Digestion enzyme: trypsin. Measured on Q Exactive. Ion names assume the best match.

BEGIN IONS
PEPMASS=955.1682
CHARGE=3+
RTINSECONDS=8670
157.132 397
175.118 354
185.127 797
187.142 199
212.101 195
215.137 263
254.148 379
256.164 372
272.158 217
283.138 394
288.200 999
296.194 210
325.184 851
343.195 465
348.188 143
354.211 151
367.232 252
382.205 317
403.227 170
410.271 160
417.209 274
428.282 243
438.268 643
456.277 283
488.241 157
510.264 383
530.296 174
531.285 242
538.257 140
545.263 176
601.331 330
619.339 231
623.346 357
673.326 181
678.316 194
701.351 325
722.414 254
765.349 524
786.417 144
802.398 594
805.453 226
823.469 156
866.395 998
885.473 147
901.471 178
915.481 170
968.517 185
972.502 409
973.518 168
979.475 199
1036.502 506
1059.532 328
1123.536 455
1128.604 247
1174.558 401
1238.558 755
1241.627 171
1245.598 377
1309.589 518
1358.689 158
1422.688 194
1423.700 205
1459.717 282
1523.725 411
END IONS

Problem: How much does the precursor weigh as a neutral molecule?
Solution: 2862.483 Da, obtained as 3 × (m/z − 1.00728).

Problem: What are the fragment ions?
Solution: 175.12 is y1+ +R, 288.20 is y2+ +L, 403.23 is y3+ +D, 531.29 is y4+ +Q, 678.32 is y5+ +M[+15.9949], 765.35 is y6+ +S, 866.40 is y7+ +T, 979.48 is y8+ +I, 1036.50 is y9+ +G, 1123.54 is y10+ +S, 1238.56 is y11+ +D, 1309.59 is y12+ +A, 1422.69 is y13+ +L, 1523.73 is y14+ +T, 185.13 is b2+ +AL, 256.16 is b3+ +A, 343.20 is b4+ +S, 456.28 is b5+ +I, 619.34 is b6+ +Y, 901.47 is b9+ +PNA, 1128.60 is b11+ +VQ, 701.35 is y6-CH4SO+, 802.40 is y7-CH4SO+, 915.48 is y8-CH4SO+, 972.50 is y9-CH4SO+, 1059.53 is y10-CH4SO+, 1174.56 is y11-CH4SO+, 1245.60 is y12-CH4SO+, 1358.69 is y13-CH4SO+, 325.18 is b4-H2O+, 438.27 is b5-H2O+, 601.33 is b6-H2O+, 157.13 is a2+, 428.28 is a5+, 187.14 is int. TL-CO, 212.10 is int. PN, 215.14 is int. TL, 254.15 is int. LAS-H2O, 272.16 is int. LAS, 283.14 is int. PNA, 382.21 is int. PNAV, 510.26 is int. PNAVQ, 623.35 is int. PNAVQL, 1423.70 is y13+ isotope

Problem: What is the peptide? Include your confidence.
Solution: ALASIYPNAVQLVTLADSGITSM[+15.9949]QDLR
Certainty: near certain
Other possibilities: none